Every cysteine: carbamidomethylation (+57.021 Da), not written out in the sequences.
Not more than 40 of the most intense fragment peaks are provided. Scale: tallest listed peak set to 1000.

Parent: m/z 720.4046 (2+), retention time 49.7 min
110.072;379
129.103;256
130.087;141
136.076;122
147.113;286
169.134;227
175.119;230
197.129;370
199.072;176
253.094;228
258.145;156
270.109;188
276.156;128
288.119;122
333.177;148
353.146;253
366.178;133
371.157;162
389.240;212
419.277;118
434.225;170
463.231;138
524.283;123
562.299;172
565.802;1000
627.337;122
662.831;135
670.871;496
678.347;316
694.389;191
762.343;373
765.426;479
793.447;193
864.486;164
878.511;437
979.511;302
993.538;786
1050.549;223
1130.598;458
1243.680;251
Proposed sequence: VPIHDIAAVSYVR, 99%
PTMs: none | Formula: C66H106N18O18 | Calculated mass: 1438.7932 Da | Explained intensity: 60% | Protein: Cerebral cavernous malformations 2 protein (CCM2, Q9BSQ5) | Species: Homo sapiens | Order not fixed by the main ion series: A8-V9, S10-V12
Annotated peaks: 110.07 immonium H, 136.08 immonium Y, 169.13 a2, 175.12 y1, 197.13 b2, 253.09 internal HD, 258.15 internal AVS, 366.18 internal IHD, 463.23 internal PIHD, 524.28 y4, 562.30 b5, 565.80 y10²⁺, 670.87 y12²⁺, 694.39 y6, 765.43 y7, 878.51 y8, 993.54 y9, 1130.60 y10, 1243.68 y11

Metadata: Species of origin: Homo sapiens. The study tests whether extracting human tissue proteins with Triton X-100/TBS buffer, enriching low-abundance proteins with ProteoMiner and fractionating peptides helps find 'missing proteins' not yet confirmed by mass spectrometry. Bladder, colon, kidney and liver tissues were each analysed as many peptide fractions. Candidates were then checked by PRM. Recorded for this sample: material: kidney tissue; method: LC-MS/MS, Q Exactive HF. Protein cleavage by trypsin. Fragmentation mode: HCD.